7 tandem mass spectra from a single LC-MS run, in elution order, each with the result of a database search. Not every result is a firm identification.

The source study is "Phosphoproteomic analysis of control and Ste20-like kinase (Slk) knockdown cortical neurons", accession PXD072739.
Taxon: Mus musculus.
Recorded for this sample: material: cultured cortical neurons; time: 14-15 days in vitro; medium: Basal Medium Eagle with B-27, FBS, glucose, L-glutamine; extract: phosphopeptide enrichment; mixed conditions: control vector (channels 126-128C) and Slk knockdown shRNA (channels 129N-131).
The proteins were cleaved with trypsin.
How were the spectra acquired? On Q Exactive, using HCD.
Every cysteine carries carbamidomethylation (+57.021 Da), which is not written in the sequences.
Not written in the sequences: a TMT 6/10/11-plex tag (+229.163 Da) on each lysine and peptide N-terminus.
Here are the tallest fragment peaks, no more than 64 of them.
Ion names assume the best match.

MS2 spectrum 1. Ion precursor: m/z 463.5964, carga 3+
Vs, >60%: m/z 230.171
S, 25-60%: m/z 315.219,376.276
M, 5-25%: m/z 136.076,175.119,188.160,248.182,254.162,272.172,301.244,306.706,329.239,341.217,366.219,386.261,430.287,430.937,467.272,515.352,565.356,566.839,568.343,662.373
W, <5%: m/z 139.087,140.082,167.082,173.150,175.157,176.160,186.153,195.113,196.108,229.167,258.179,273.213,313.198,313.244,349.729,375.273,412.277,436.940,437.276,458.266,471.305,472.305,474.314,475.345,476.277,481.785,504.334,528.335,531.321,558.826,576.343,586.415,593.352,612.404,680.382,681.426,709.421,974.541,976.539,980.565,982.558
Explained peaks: [(376.276, "y1"), (315.219, "y3²⁺"), (329.239, "b1"), (430.287, "b2"), (593.352, "b3"), (515.352, "y2-NH3"), (258.179, "y2-NH3²⁺"), (612.404, "y3-NH3"), (306.706, "y3-NH3²⁺"), (349.729, "y4-H3PO4²⁺"), (481.785, "y6-H3PO4²⁺"), (412.277, "b2-H2O"), (662.373, "b4-H3PO4"), (458.266, "b6-H3PO4²⁺"), (301.244, "a1"), (565.356, "a3"), (430.937, "parent-H3PO4³⁺"), (254.162, "internal PR"), (136.076, "imm Y"), (230.171, "tag ion")]
ID: VTYS[Phospho]PRK
Conf.: 0.95
Next best: none in contention

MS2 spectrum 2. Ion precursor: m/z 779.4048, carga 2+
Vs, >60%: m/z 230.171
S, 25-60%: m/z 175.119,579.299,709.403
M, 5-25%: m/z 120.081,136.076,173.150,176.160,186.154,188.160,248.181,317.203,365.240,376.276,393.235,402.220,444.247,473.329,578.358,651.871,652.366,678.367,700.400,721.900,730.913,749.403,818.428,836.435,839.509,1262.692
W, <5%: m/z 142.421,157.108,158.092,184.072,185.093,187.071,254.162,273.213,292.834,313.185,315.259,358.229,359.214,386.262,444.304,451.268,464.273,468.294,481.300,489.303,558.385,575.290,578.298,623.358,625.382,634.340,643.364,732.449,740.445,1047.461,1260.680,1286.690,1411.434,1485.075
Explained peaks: [(175.119, "y1"), (444.304, "y3"), (393.235, "b1"), (464.273, "b2"), (579.299, "b3"), (678.367, "b4"), (749.403, "b5"), (157.108, "y1-H2O"), (158.092, "y1-NH3"), (625.382, "y5-NH3"), (818.428, "b6-H3PO4"), (643.364, "b10-H3PO4²⁺"), (365.240, "a1"), (468.294, "internal PTLR"), (136.076, "imm Y"), (230.171, "tag ion")]
ID: YADVAS[Phospho]PTLRR
Conf.: 0.75
Next best: YADVASPT[Phospho]LRR 0.25
Too few site-determining ions to place the modification firmly.

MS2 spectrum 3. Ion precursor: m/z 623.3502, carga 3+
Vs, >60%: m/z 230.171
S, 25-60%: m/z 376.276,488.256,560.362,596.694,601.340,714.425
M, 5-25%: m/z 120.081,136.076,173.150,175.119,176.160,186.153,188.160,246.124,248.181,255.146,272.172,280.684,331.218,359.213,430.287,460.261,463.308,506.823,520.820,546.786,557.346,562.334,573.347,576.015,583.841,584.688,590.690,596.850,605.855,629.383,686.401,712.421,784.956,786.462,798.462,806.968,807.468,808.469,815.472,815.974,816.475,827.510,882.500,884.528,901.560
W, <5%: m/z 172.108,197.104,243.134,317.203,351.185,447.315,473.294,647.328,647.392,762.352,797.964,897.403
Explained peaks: [(376.276, "y1"), (463.308, "y2"), (560.362, "y3"), (280.684, "y3²⁺"), (647.392, "y4"), (359.213, "b1"), (488.256, "b2"), (601.340, "b3"), (714.425, "b4"), (827.510, "b5"), (884.528, "b6"), (520.820, "b7²⁺"), (272.172, "y3-NH3²⁺"), (629.383, "y4-H2O"), (562.334, "b8-H3PO4²⁺"), (605.855, "b9-H3PO4²⁺"), (331.218, "a1"), (460.261, "a2"), (573.347, "a3"), (590.690, "parent-H3PO4³⁺"), (243.134, "internal EL"), (230.171, "tag ion")]
ID: EELLLGRT[Phospho]SPSK
Conf.: 0.50
Next best: EELLLGRTS[Phospho]PSK 0.45
Too few site-determining ions to place the modification firmly.

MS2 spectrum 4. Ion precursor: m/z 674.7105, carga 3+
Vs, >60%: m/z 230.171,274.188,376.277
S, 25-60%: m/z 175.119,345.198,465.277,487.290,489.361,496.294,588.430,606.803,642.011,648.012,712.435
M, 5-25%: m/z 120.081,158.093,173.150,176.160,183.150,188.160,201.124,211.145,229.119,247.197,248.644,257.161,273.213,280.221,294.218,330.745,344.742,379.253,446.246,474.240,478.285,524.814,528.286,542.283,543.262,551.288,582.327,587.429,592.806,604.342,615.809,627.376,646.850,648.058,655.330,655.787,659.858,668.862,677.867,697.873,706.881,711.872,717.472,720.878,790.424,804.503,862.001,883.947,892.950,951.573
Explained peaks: [(376.277, "y1"), (489.361, "y2"), (588.430, "y3"), (717.472, "y4"), (804.503, "y5"), (951.573, "y6"), (587.429, "b1"), (294.218, "b1²⁺"), (344.742, "b2²⁺"), (379.253, "b3-H3PO4²⁺"), (487.290, "b5-H3PO4²⁺"), (604.342, "b7-H3PO4²⁺"), (668.862, "b8-H3PO4²⁺"), (120.081, "imm F"), (230.171, "tag ion")]
ID: KTS[Phospho]TDFSEVIK
Conf.: 0.90
Next best: KTST[Phospho]DFSEVIK 0.05
Too few site-determining ions to place the modification firmly.

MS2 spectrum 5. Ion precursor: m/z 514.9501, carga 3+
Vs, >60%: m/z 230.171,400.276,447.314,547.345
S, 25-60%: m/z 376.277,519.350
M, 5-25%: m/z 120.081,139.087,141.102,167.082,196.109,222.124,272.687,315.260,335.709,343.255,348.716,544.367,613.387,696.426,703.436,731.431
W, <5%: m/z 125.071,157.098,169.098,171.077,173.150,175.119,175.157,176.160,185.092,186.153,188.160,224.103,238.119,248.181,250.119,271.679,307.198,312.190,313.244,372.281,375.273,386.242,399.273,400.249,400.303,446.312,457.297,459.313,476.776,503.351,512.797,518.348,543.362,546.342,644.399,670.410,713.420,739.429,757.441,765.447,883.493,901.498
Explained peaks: [(376.277, "y1"), (447.314, "y2"), (544.367, "y3"), (272.687, "y3²⁺"), (343.255, "b1"), (400.276, "b2"), (547.345, "b3"), (644.399, "b4"), (731.431, "b5"), (613.387, "y4-H3PO4"), (307.198, "y4-H3PO4²⁺"), (713.420, "b5-H2O"), (901.498, "b7-H3PO4"), (315.260, "a1"), (372.281, "a2"), (519.350, "a3"), (703.436, "a5"), (141.102, "internal PA-CO"), (157.098, "internal PS-CO"), (167.082, "internal PS-H2O"), (169.098, "internal PA"), (185.092, "internal PS"), (120.081, "imm F"), (230.171, "tag ion")]
ID: IGFPSTS[Phospho]PAK
Conf.: 0.98
Next best: none in contention

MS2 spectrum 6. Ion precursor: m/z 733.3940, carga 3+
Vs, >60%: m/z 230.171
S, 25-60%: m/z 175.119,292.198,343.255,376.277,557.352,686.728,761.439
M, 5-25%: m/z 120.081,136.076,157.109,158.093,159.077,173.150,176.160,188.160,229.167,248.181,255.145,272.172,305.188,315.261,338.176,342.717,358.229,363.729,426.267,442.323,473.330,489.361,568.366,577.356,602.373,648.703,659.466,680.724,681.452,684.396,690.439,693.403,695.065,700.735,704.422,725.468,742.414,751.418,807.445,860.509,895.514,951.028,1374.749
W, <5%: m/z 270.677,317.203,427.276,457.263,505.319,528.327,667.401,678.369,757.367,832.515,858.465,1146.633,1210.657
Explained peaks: [(175.119, "y1"), (343.255, "b1"), (442.323, "b2"), (557.352, "b3"), (704.422, "b4"), (761.439, "b5"), (860.509, "b6"), (1146.633, "b9"), (1374.749, "b11"), (157.109, "y1-H2O"), (158.093, "y1-NH3"), (363.729, "y6-H3PO4²⁺"), (807.445, "b13-H3PO4²⁺"), (315.261, "a1"), (832.515, "a6"), (700.735, "parent-H3PO4³⁺"), (120.081, "imm F"), (230.171, "tag ion")]
ID: LVDFGVSAQLDRT[Phospho]VGRR
Conf.: 0.99
Next best: none in contention

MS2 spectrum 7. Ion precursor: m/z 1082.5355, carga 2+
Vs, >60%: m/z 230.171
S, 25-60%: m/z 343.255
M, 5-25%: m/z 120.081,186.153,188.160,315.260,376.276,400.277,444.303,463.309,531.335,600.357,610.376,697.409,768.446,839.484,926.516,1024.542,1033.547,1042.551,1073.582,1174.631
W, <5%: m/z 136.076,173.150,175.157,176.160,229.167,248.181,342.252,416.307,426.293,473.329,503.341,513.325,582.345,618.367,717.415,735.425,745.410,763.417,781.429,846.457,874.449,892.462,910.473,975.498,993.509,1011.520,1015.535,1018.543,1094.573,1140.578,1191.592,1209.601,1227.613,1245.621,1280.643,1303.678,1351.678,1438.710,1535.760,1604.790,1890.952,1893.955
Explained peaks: [(376.276, "y1"), (463.309, "y2"), (610.376, "y3"), (697.409, "y4"), (768.446, "y5"), (839.484, "y6"), (926.516, "y7"), (1073.582, "y8"), (1174.631, "y9"), (1303.678, "y10"), (343.255, "b1"), (444.303, "b2"), (531.335, "b3"), (1535.760, "y12-H3PO4"), (426.293, "b2-H2O"), (513.325, "b3-H2O"), (600.357, "b4-H3PO4"), (763.417, "b5-H3PO4"), (892.462, "b6-H3PO4"), (993.509, "b7-H3PO4"), (1140.578, "b8-H3PO4"), (1227.613, "b9-H3PO4"), (315.260, "a1"), (416.307, "a2"), (503.341, "a3"), (1033.547, "parent-H3PO4²⁺"), (120.081, "imm F"), (136.076, "imm Y"), (230.171, "tag ion")]
ID: LTSS[Phospho]YETFSAASFSK
Conf.: 0.60
Next best: LTSSYET[Phospho]FSAASFSK 0.40
Too few site-determining ions to place the modification firmly.